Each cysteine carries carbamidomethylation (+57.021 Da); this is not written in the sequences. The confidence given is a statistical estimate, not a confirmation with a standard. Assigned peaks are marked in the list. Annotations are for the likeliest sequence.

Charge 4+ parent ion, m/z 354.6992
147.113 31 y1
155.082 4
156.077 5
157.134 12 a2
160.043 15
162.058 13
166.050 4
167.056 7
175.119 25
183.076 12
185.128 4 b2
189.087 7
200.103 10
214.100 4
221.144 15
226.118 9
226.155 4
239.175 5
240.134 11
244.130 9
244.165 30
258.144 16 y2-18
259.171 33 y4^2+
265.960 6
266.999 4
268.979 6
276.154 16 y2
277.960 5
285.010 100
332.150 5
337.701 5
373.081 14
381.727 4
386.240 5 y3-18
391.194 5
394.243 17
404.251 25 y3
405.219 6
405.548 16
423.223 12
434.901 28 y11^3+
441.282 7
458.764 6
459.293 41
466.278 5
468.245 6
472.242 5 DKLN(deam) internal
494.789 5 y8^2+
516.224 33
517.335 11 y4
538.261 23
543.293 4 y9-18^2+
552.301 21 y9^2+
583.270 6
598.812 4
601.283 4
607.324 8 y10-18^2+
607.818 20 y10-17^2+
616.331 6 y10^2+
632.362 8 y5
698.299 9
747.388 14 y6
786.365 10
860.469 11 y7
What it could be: {"IAQDKLN(deam)DIKEK": "firm, 99%"}
Modified residues: deamidation on N7 | Monoisotopic mass: 1414.7668 Da | Precursor error: +0.7 ppm | Explained intensity: 34% | Cleavages seen: 11 of 11 | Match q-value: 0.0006 | Protein: DNA repair protein RAD50 (RAD50, Q92878) | Position in protein: 939-950 | Protein's organism: Homo sapiens | Measured neutral mass: 1414.768 Da | Order not fixed by the main ion series: none

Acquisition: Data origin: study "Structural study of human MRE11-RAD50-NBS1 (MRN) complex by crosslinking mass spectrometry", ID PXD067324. Organism: Homo sapiens. Digestion: trypsin. Analysis was carried out on Orbitrap Exploris 480. Fragment peaks have been charge-reduced to 1+ wherever their charge could be determined.